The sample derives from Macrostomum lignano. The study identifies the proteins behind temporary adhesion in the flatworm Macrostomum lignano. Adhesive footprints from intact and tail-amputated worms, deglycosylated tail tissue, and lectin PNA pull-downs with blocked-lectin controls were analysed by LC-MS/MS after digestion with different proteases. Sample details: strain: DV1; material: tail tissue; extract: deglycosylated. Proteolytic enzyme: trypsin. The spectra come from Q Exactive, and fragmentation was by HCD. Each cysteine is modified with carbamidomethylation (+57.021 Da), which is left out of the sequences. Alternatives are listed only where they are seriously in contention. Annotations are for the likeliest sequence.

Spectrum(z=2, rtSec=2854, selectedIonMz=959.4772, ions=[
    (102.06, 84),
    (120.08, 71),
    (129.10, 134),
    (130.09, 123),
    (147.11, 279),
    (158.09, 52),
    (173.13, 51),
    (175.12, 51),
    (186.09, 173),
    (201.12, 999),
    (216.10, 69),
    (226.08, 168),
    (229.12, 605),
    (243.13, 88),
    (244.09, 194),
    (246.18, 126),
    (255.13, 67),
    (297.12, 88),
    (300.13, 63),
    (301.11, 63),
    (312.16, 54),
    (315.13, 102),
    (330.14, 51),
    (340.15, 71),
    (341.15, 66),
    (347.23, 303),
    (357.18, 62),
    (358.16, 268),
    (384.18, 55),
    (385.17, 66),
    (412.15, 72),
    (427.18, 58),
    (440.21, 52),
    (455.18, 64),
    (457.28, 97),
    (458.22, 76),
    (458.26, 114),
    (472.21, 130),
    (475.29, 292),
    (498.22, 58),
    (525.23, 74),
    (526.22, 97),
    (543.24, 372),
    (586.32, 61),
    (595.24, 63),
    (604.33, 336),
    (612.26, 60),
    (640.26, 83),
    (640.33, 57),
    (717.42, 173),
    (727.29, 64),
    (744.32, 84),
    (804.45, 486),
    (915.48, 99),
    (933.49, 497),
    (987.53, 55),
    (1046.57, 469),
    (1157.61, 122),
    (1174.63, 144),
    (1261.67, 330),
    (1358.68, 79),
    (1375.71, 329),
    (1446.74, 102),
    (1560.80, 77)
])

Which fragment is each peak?
mz,ion
201.12,a2
229.12,b2
933.49,y8
804.45,y7
1046.57,y9
543.24,b5
604.33,y5
1261.67,y11
1375.71,y12
347.23,y3
475.29,y4
147.11,y1
358.16,b3
244.09,internal-EN
186.09,internal-NA
717.42,y6
226.08,internal-EN-H2O
1174.63,y10
129.10,y1-H2O
472.21,b4
246.18,y2
130.09,y1-NH3
1157.61,y10-NH3
458.26,y4-NH3
315.13,internal-ENA
1446.74,y13
915.48,y8-H2O
526.22,b5-NH3
457.28,y4-H2O
243.13,internal-LE
297.12,internal-ENA-H2O
102.06,imm(E)
744.32,b7
640.26,b6-NH3
1358.68,y12-NH3
1560.80,y14
458.22,internal-SQLE
525.23,b5-H2O
340.15,b3-H2O
216.10,internal-SQ
455.18,b4-NH3
727.29,b7-NH3
300.13,internal-NAN
357.18,internal-LEN
586.32,y5-H2O
158.09,internal-NA-CO
330.14,internal-NSQ

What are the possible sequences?
DLENANSQLESLEQTVK, 0.99